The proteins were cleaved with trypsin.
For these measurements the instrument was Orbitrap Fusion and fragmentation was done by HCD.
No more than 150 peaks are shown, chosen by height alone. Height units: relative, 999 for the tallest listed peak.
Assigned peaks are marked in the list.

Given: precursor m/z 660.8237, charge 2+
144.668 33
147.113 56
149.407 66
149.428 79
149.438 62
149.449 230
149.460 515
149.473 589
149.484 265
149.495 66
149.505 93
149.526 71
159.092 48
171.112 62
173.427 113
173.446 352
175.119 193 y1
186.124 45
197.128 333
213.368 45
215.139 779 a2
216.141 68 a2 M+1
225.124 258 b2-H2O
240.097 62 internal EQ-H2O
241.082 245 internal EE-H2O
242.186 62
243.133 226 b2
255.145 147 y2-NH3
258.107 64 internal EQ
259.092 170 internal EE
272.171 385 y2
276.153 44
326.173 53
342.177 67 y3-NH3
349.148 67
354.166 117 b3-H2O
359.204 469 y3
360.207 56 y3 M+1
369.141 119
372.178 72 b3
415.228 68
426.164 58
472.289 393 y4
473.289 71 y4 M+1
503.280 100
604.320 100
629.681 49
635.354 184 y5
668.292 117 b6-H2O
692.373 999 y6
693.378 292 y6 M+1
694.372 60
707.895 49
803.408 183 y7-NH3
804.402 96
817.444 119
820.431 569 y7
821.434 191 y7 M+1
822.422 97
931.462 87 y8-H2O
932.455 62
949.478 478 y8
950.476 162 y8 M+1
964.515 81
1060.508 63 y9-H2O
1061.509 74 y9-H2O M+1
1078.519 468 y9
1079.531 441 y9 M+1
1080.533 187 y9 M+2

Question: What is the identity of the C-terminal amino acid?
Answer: Arginine [R].

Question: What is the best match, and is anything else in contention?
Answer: ELEEQGYLSPR (secure, 99%)

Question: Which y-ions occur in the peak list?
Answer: y1, y2, y3, y4, y5, y6, y7, y8 and y9.

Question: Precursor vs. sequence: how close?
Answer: Theory gives m/z 660.8251; the error is then -2.2 ppm.

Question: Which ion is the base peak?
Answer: Ion: y6. m/z: 692.373. Corresponds to the last 6 residues (GYLSPR), charge 1+.

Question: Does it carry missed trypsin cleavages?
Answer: It has none.